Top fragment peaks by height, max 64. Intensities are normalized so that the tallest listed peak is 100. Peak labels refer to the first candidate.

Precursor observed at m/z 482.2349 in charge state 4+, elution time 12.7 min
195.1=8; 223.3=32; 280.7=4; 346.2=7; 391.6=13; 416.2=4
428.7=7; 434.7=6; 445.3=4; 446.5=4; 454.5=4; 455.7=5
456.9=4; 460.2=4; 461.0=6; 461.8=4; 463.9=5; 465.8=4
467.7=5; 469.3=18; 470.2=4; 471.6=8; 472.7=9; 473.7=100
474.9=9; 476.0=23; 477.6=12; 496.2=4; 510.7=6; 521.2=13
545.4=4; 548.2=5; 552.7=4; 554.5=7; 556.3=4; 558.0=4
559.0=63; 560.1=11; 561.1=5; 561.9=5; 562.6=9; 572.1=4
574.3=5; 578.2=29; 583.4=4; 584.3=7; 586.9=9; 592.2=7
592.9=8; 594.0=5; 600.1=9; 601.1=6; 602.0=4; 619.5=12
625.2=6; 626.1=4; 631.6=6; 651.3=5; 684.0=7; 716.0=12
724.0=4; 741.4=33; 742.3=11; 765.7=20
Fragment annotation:
mz,ion
346.2,y3
445.3,y4
223.3,y4²⁺
586.9,y11²⁺
391.6,y11³⁺
716.0,y13²⁺
765.7,y14²⁺
195.1,b2
496.2,b5
625.2,b6
619.5,b12²⁺
741.4,b14²⁺
Putative IDs:
1. GHAMVEEGHFAAEDVKAK (firm)
Precursor error: +0.2 ppm | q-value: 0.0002 | Protein match: Spectrin alpha chain, non-erythrocytic 1 (SPTAN1, A0A3Q2LB26) | Residues: 847-864 | Protein's organism: Equus caballus | Measured neutral mass: 1924.910 Da

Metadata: Taxon: Equus caballus. Enzyme used for proteolysis: trypsin. Note that the instrument was Orbitrap Fusion. Fragments were measured at unit resolution, so match them within 0.5 m/z.